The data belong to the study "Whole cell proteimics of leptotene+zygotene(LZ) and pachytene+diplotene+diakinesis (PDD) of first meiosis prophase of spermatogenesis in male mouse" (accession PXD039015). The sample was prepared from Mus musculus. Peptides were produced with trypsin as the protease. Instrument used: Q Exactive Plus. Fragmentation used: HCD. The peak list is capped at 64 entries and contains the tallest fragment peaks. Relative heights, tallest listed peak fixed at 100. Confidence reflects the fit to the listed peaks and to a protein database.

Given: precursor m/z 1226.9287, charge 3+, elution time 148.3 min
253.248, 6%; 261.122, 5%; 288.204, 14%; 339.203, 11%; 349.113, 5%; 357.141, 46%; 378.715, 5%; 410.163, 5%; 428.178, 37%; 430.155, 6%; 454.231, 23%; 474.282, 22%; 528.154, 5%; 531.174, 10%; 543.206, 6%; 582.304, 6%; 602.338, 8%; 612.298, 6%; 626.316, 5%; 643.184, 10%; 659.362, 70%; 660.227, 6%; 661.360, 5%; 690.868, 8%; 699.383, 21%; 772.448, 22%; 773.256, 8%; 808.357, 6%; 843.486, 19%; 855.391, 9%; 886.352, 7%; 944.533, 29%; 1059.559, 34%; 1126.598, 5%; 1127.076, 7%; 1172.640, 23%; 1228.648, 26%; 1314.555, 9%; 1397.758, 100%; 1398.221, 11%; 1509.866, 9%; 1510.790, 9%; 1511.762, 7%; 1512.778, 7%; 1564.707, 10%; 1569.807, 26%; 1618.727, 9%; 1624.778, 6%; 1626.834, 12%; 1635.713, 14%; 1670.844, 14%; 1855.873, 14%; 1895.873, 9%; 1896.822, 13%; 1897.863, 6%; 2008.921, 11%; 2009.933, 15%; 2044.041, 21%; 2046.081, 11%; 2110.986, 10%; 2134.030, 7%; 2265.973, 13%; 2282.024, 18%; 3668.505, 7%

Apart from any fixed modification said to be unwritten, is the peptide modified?
Yes, specifically acetylation on the N-terminus.

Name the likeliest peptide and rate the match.
[Acetyl]-AENADDDLNSNLLHAPYLTGDPQLDTAIGQWLR 99%

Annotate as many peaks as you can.
261.122 -> int. PY | 288.204 -> y2 | 339.203 -> int. PQL | 357.141 -> b3 | 410.163 -> b4-18 | 428.178 -> b4 | 430.155 -> int. ENAD | 454.231 -> int. DPQL | 474.282 -> y3 | 543.206 -> b5 | 602.338 -> y4 | 626.316 -> int. PQLDTA | 659.362 -> y5 | 690.868 -> y12-17^2+ | 699.383 -> y12^2+ | 772.448 -> y6 | 773.256 -> b7 | 843.486 -> y7 | 886.352 -> b8 | 944.533 -> y8 | 1059.559 -> y9 | 1172.640 -> y10 | 1314.555 -> b12 | 1397.758 -> y12 | 1512.778 -> y13 | 1564.707 -> b14 | 1569.807 -> y14 | 1635.713 -> b15 | 1670.844 -> y15 | 2008.921 -> b18 | 2009.933 -> b18 M+1 | 2044.041 -> y18 | 2282.024 -> b21

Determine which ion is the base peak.
You are looking at y12 at m/z 1397.758, which corresponds to the last 12 residues (PQLDTAIGQWLR), charge 1+.

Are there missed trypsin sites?
Zero.

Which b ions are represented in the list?
b3, b4, b5, b7, b8, b12, b14, b15, b18 and b21.

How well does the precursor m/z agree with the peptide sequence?
+1.2 ppm, based on a calculated m/z of 1226.9272.